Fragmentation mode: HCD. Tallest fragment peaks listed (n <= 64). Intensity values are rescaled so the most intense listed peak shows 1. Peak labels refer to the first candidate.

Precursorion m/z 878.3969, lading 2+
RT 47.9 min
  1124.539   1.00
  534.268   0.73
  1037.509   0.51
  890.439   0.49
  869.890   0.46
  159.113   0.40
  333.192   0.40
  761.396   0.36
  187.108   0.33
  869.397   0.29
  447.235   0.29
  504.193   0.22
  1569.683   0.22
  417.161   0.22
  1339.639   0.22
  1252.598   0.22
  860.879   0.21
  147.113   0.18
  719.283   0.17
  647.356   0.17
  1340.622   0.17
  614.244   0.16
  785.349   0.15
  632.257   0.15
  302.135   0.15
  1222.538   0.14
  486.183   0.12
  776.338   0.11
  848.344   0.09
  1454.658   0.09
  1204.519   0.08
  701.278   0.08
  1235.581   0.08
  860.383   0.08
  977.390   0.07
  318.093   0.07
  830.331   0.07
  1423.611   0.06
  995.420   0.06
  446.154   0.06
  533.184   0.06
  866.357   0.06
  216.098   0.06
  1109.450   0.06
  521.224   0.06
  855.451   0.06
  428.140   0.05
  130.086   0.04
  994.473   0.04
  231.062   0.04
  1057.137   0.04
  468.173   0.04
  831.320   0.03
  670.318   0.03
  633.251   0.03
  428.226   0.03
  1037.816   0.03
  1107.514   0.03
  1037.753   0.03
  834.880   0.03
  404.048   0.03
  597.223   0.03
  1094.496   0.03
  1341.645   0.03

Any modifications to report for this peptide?
Yes, as follows: deamidation on Q9.

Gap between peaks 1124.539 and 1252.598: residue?
The gap equals 128.059 and corresponds to glutamine (Q), which has a residue mass of 128.059.

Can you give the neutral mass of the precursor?
Neutral mass = 2 × (m/z − 1.00728) = 1754.779 Da.

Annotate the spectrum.
147.11 = y1 +K | 333.19 = y2 +W | 447.24 = y3 +N | 534.27 = y4 +S | 647.36 = y5 +L | 761.40 = y6 +N | 890.44 = y7 +Q(deam) | 1037.51 = y8 +F | 1124.54 = y9 +S | 1252.60 = y10 +Q | 1339.64 = y11 +S | 670.32 = y11 2+ | 1454.66 = y12 +D | 1569.68 = y13 +D | 785.35 = y13 2+ | 834.88 = y14 2+ +V | 187.11 = b2 +SV | 302.14 = b3 +D | 417.16 = b4 +D | 504.19 = b5 +S | 632.26 = b6 +Q | 719.28 = b7 +S | 866.36 = b8 +F | 1109.45 = b10 +Q(deam)N | 1222.54 = b11 +L | 1423.61 = b13 +SN | 130.09 = y1-NH3 | 1107.51 = y9-NH3 | 1235.58 = y10-NH3 | 776.34 = y13-H2O 2+ | 486.18 = b5-H2O | 614.24 = b6-H2O | 701.28 = b7-H2O | 848.34 = b8-H2O | 977.39 = b9-H2O | 1204.52 = b11-H2O | 159.11 = a2 | 869.40 = prec-H2O 2+ | 869.89 = prec-NH3 2+ | 216.10 = int(SQ) | 231.06 = int(DD) | 318.09 = int(DDS) | 446.15 = int(DDSQ)

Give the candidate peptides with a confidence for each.
SVDDSQSFQ(deam)NLSNWK - 98%

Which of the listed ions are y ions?
y1, y2, y3, y4, y5, y6, y7, y8, y9, y10, y11, y12, y13 and y14.

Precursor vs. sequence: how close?
Referenced to the computed m/z of 878.3947, the error is +2.6 ppm.

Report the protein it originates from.
Ras-related protein Rab-9A (RAB9A, P51151), residues 88 to 102.